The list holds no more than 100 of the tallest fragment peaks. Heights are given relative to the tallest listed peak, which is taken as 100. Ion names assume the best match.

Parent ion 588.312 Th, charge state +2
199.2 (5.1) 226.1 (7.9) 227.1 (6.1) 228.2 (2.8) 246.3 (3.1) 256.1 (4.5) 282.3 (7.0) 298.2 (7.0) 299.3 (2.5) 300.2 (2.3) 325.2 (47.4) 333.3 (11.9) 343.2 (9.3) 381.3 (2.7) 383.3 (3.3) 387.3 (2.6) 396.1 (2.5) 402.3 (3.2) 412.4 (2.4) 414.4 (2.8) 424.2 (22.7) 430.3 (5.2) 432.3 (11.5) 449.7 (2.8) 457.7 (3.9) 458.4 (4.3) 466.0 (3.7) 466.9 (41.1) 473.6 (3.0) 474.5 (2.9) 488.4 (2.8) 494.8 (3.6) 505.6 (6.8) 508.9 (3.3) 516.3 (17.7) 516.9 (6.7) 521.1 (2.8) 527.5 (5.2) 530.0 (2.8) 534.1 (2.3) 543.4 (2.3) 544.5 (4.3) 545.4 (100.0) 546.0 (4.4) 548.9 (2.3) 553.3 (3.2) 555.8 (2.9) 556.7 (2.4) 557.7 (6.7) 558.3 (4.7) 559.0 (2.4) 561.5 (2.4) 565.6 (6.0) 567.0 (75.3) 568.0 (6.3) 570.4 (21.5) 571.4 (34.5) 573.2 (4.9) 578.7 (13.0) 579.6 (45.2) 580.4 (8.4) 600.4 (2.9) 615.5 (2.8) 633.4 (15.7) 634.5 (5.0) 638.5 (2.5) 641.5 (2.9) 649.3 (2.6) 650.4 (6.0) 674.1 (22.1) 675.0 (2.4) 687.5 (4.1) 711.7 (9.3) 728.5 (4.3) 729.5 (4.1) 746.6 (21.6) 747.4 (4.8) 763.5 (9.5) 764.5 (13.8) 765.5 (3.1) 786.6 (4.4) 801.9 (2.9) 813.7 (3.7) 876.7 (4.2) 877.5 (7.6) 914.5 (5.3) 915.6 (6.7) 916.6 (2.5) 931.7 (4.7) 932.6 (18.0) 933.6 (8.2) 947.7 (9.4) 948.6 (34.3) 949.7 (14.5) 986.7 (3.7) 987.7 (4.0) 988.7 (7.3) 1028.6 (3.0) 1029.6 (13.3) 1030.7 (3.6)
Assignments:
y5	633.4
y6	746.6
y7	932.6
y7(2+)	466.9
y8(2+)	516.3
b3	430.3
b4	543.4
b8	1029.6
y5-H2O	615.5
y6-H2O	728.5
y7-NH3	915.6
b2-H2O	226.1
a3	402.3
parent-H2O(2+)	579.6
y5+i	634.5
y6+i	747.4
y7-NH3+i	916.6
y7+i	933.6
b8+i	1030.7
Proposed peptide: [Carbamyl]-TVWINRTDK - 85%
Modified residues: carbamylation on the N-terminus
Chemical formula: C51H82N16O16
Protein: Phosphoserine phosphatase (serB, P94512)
Location: 228-236
Taxon: Bacillus subtilis
Neutral mass: 1174.609 Da
Residues whose order the peaks leave open: N5-D8

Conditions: Sample from Bacillus subtilis subsp. subtilis str. 168. The sample: strain: 168 trp+; material: cells; extract: Lys-C digest; method: LTQ Orbitrap Elite, CID. Fragmentation type: CID. Expect fragment mass errors of up to 0.5 m/z.